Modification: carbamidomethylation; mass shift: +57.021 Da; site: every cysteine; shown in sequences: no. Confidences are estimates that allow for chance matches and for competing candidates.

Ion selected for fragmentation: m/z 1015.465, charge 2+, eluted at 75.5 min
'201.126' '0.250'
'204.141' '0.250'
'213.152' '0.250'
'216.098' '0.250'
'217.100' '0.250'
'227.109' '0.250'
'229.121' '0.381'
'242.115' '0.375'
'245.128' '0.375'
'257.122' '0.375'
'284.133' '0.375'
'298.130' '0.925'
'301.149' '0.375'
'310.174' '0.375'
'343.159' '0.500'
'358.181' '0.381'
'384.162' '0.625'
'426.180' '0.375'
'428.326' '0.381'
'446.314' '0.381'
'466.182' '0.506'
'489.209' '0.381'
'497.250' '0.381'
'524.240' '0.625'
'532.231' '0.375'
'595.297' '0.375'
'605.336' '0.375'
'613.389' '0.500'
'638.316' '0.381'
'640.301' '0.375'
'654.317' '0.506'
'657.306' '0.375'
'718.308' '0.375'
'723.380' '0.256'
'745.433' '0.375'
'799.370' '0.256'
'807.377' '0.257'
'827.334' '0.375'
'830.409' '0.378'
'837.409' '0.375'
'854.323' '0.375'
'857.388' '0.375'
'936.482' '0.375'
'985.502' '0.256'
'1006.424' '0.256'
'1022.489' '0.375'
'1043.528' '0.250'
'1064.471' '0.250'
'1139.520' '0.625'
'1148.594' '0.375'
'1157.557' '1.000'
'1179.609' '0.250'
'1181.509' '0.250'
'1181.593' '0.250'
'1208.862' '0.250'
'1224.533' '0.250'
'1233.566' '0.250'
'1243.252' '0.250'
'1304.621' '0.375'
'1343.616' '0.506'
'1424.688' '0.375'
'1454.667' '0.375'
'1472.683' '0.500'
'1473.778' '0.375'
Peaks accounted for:
m/z 524.240: y4
m/z 857.388: y7
m/z 985.502: y8
m/z 1157.557: y10
m/z 1343.616: y11
m/z 1472.683: y12
m/z 245.128: y2-NH3
m/z 1139.520: y10-H2O
m/z 1454.667: y12-H2O
Candidate peptides:
1) NSWGLEWGDKGYIMMSR | highly likely, 90%
Modifications: none | Formula: C90H132N24O26S2 | Calculated mass: 2028.9186 Da | Intensity explained: 19% | Bonds covered: 6 of 16 | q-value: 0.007 | Protein: Cathepsin L.1 (A0A8C7P5L9) | Organism: Oncorhynchus mykiss | Residues whose order the peaks leave open: N1-L5, G8-D9, G11-I13, M14-R17

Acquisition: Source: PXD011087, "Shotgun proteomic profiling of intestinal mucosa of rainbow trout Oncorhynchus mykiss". Organism: Oncorhynchus mykiss. Recorded for this sample: material: posterior intestinal mucosa; treatment: Yersinia ruckeri biotype 2 (A7959-11) bath exposure; time: 3 days post exposure; extract: FASP tryptic digest. Protein cleavage by trypsin. Measured on TripleTOF 5600.